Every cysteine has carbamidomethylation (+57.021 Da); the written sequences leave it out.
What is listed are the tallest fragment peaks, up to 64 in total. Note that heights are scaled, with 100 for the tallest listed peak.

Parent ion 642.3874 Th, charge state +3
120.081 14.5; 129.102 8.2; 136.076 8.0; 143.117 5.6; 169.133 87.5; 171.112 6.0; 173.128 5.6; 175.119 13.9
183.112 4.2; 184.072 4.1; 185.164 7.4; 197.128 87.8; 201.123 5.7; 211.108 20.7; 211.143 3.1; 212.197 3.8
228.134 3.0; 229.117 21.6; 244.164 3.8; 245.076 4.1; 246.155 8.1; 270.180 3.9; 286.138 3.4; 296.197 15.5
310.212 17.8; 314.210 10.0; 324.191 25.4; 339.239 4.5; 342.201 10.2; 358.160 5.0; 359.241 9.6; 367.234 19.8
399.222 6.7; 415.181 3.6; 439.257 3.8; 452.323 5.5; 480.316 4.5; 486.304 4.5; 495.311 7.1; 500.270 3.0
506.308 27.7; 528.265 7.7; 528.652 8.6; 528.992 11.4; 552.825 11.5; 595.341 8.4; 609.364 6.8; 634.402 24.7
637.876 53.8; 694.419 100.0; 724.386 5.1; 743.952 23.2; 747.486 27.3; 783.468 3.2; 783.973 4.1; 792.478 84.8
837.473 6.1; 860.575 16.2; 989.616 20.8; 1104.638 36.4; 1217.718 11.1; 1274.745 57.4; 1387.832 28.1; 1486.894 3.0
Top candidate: [+27.9949]-ISLPVIGLDELLKFIAR
Confidence: 0.50
Alternative assignments: IS[+27.9949]LPVIGLDELLKFIAR (0.35); another sequence or form (0.15)
From protein: Sarcoplasmic/endoplasmic reticulum calcium ATPase 1 (Atp2a1, Q8R429)
Location: 973-989
Protein's organism: Mus musculus
Assigned peaks under the best match: 175.119 is y1, 246.155 is y2, 359.241 is y3, 506.308 is y4, 634.402 is y5, 747.486 is y6, 860.575 is y7, 989.616 is y8, 495.311 is y8++, 1104.638 is y9, 552.825 is y9++, 1217.718 is y10, 609.364 is y10++, 1274.745 is y11, 637.876 is y11++, 1387.832 is y12, 694.419 is y12++, 1486.894 is y13, 743.952 is y13++, 792.478 is y14++, 528.652 is y14+++, 229.117 is b2, 342.201 is b3, 439.257 is b4, 486.304 is y8-H2O++, 783.468 is y14-H2O++, 211.108 is b2-H2O, 324.191 is b3-H2O, 201.123 is a2, 314.210 is a3, 143.117 is internal IG-CO, 169.133 is internal PV-CO, 171.112 is internal IG, 197.128 is internal PV, 211.143 is internal LP, 245.076 is internal DE, 270.180 is internal VIG, 286.138 is internal GLD, 310.212 is internal LPV, 358.160 is internal LDE, 367.234 is internal PVIG, 399.222 is internal IGLD, 415.181 is internal GLDE, 480.316 is internal PVIGL, 595.341 is internal PVIGLD, 120.081 is immonium F, 783.973 is y14-H2O++ M+1

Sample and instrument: Source organism: Mus musculus. Sample conditions: genotype: wild type; material: skeletal muscle; extract: integral membrane fraction (carbonate-extracted); time: adult. The digesting enzyme was trypsin.